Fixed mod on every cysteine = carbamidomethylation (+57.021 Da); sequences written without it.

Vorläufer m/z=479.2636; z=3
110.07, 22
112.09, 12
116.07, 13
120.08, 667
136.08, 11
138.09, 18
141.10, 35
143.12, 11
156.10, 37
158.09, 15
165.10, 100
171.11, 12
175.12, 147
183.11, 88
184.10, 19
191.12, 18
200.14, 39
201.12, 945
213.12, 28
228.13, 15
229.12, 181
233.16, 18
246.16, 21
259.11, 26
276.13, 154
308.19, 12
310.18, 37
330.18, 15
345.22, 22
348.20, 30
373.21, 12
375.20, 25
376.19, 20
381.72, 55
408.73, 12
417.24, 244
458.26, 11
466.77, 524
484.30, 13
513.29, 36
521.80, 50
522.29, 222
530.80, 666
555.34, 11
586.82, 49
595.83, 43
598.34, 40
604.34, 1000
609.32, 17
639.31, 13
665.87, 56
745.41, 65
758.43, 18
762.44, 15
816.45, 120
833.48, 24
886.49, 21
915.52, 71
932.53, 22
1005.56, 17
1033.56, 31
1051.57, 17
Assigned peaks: [(175.12, "y1"), (246.16, "y2"), (345.22, "y3"), (308.19, "y5 2+"), (762.44, "y6"), (381.72, "y6 2+"), (833.48, "y7"), (417.24, "y7 2+"), (466.77, "y8 2+"), (530.80, "y9 2+"), (604.34, "y10 2+"), (229.12, "b2"), (376.19, "b3"), (158.09, "y1-NH3"), (484.30, "y4-NH3"), (598.34, "y5-NH3"), (745.41, "y6-NH3"), (373.21, "y6-NH3 2+"), (816.45, "y7-NH3"), (408.73, "y7-NH3 2+"), (915.52, "y8-NH3"), (458.26, "y8-NH3 2+"), (522.29, "y9-NH3 2+"), (201.12, "a2"), (143.12, "int(VA-CO)"), (171.11, "int(VA)"), (200.14, "int(QV-CO)"), (228.13, "int(QV)"), (276.13, "int(FQ)"), (375.20, "int(FQV)"), (112.09, "Imm-R-NH3"), (120.08, "Imm-F")]
Assignment: DLFQVAFNRVAR - 99%
Modified residues: none
Share of listed intensity explained: 85%
Cleavages seen: 9 of 11
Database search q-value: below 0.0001
Precursor neutral mass: 1434.769 Da

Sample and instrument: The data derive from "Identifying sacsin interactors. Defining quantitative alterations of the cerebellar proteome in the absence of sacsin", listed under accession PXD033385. The study's record names Homo sapiens and Mus musculus. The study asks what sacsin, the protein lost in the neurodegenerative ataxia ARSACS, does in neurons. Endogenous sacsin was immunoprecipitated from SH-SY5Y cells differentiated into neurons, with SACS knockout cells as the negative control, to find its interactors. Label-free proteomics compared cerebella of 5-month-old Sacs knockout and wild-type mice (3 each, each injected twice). Recorded for this sample: strain: C57BL/6; material: cerebellum; genotype: Sacs knockout; extract: whole tissue lysate (8 M urea); method: Orbitrap Exploris 480. Digestion protease: trypsin. MS2 fragmentation method: HCD.